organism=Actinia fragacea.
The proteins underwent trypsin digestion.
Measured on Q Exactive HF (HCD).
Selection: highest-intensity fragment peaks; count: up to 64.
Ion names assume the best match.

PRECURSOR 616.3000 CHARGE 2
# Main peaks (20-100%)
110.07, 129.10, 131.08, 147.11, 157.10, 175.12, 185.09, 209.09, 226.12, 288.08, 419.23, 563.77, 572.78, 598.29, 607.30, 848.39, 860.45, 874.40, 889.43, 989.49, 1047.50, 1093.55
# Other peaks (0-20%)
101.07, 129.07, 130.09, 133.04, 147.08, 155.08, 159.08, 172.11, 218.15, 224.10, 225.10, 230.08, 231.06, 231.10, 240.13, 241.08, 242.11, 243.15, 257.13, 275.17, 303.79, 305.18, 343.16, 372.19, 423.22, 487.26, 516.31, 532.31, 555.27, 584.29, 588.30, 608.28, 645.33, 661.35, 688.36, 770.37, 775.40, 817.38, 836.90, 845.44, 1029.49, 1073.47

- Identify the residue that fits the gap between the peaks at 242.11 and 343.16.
  Gap of 101.05 observed, consistent with residue mass 101.05 for threonine (T).

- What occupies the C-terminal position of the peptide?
  Lysine, written K.

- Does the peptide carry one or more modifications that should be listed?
  None.

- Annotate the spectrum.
  129.10 [y1-H2O] | 563.77 [y11-H2O++] | 157.10 [a2] | 147.11 [y1] | 1047.50 [y10] | 572.78 [y11++] | 185.09 [b2] | 607.30 [precursor-H2O++] | 889.43 [y8] | 419.23 [y4] | 532.31 [y5] | 661.35 [y6] | 130.09 [y1-NH3] | 775.40 [y7] | 305.18 [y3] | 218.15 [y2] | 242.11 [b3] | 343.16 [b4] | 1029.49 [y10-H2O] | 224.10 [b3-H2O]

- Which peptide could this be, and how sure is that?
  {"SPGTNNEINSAK": "99%"}

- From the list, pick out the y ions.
  y1, y2, y3, y4, y5, y6, y7, y8, y10 and y11.